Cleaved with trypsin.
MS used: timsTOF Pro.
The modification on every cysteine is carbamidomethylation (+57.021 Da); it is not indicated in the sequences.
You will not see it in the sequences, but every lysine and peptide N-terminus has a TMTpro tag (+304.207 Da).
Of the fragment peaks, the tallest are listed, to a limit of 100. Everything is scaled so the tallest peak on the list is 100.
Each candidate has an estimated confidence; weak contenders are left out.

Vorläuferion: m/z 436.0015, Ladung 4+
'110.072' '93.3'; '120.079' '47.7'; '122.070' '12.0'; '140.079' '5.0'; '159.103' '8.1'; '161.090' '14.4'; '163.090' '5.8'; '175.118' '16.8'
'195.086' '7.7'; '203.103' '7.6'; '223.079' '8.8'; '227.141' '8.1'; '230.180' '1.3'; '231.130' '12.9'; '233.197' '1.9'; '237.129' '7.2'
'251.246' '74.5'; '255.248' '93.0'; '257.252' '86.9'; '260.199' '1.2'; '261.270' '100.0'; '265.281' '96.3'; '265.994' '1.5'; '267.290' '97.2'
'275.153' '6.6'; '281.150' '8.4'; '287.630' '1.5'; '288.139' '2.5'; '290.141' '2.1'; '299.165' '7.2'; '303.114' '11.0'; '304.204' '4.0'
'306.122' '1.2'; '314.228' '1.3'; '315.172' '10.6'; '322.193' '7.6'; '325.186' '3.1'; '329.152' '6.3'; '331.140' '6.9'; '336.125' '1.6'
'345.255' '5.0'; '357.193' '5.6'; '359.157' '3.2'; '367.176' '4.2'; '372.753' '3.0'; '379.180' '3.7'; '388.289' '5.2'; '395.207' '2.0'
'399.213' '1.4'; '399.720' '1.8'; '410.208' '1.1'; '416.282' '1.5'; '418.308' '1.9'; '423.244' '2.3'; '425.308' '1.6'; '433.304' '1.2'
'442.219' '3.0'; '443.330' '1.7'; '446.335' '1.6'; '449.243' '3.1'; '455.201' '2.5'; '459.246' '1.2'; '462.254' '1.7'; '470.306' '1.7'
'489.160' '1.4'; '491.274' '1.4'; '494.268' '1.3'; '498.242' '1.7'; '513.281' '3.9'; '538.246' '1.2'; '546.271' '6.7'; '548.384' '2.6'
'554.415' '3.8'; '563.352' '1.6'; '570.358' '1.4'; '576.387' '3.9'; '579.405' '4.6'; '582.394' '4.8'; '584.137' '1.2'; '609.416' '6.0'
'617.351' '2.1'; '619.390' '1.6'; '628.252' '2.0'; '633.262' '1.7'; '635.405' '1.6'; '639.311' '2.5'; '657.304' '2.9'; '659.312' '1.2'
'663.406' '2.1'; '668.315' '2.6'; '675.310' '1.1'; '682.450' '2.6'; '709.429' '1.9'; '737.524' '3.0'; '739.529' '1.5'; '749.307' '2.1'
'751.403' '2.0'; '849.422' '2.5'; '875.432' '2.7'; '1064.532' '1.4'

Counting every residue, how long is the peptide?
The peptide has 9 residues.

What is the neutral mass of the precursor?
M = (m/z − 1.00728) × 4 = 1739.977 Da.

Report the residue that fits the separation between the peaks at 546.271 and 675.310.
A difference of 129.039 is observed; it matches glutamate (E), residue mass 129.043.

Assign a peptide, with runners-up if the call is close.
KETVESHFR (very high)

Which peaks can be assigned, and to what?
110.072,imm H
120.079,imm F
175.118,y1+
322.193,y2+
546.271,y4+
329.152,y5-H2O++
379.180,y6-NH3++
442.219,y3-NH3+
737.524,b1+
657.304,y5-H2O+
875.432,y7+
459.246,y3+
675.310,y5+

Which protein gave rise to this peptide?
CSC1-like protein 1 isoform X1 (Tmem63a, A0A8C2MW20), residues 242 to 250.

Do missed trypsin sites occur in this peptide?
Missed sites: 1, after K1.

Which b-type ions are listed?
b1.

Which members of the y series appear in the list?
y1, y2, y3, y4, y5 and y7.